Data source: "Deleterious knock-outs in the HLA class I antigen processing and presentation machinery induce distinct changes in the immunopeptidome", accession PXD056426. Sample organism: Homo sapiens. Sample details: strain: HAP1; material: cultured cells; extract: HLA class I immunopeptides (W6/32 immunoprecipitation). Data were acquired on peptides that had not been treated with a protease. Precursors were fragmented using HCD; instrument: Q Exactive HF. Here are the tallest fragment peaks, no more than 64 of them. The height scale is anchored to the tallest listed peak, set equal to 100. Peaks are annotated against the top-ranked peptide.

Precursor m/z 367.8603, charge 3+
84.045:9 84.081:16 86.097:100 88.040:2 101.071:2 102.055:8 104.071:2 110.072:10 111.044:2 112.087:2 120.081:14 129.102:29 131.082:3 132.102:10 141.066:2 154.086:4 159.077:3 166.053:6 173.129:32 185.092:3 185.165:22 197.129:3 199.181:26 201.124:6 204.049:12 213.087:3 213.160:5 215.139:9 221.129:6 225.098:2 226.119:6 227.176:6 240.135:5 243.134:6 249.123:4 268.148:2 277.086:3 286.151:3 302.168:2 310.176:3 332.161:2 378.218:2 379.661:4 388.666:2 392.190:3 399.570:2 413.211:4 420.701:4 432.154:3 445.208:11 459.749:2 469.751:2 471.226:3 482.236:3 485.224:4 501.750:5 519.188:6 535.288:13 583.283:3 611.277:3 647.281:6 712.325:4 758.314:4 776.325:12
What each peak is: immonium E-H2O 84.045; immonium K-NH3 84.081; immonium L/I 86.097; immonium E 102.055; immonium H 110.072; y1 166.053; a2 185.165; internal LI-CO 199.181; b2 213.160; internal IE-CO 215.139; internal SH 225.098; internal LI 227.176; internal IE 243.134; y2-H2O 277.086; y6-H2O++ 379.661; y6++ 388.666; y7-CH4SO++ 413.211; y3 432.154; y7++ 445.208; y8-CH4SO++ 469.751; internal EKSH 482.236; y8++ 501.750; y4 519.188; y5-CH4SO 583.283; y5 647.281; y6-CH4SO 712.325; y6-H2O 758.314; y6 776.325
Proposed sequence: VLIEKSHEM(ox), 0.99
Formula: C47H80N12O16S; Precursor mass error: +5.0 ppm; Matched intensity: 59%; Cleavages seen: 7 of 8; Protein: Uveal autoantigen with coiled-coil domains and ankyrin repeats (UACA, Q9BZF9); Protein positions: 1049-1057; Species: Homo sapiens